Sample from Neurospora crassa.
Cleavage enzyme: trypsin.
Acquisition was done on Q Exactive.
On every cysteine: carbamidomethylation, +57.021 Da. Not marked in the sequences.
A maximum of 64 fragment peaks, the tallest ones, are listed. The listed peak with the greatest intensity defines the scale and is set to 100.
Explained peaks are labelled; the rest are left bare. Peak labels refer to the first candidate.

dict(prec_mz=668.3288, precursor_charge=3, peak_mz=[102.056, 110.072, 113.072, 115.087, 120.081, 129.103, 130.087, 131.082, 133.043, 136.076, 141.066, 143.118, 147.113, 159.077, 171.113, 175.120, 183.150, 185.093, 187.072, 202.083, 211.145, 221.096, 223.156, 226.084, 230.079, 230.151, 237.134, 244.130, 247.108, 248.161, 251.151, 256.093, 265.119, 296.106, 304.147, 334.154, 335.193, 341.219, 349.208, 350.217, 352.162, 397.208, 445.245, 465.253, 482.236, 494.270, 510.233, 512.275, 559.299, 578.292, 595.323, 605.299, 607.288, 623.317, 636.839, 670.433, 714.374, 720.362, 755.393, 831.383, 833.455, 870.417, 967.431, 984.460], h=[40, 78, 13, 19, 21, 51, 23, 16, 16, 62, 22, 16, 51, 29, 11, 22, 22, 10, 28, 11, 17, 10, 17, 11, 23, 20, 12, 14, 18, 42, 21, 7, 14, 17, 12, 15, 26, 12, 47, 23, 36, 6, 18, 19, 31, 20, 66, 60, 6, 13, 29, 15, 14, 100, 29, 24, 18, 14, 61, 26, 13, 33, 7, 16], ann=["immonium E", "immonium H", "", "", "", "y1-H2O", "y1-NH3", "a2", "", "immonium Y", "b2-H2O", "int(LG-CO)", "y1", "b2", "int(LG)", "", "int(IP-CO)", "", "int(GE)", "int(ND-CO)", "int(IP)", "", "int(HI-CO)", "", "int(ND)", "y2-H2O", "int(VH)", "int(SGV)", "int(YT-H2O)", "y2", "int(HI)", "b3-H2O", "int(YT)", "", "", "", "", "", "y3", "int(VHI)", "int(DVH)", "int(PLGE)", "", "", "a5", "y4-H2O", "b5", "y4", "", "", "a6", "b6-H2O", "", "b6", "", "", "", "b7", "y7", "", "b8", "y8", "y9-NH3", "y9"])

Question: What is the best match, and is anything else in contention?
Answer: GTDVHIPLGENDSGVYTTK [99%]

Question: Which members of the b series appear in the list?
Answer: b2, b5, b6, b7 and b8.

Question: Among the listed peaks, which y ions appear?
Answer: y1, y2, y3, y4, y7, y8 and y9.

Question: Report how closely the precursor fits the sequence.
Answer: The m/z calculates to 668.3287, so the error is +0.1 ppm.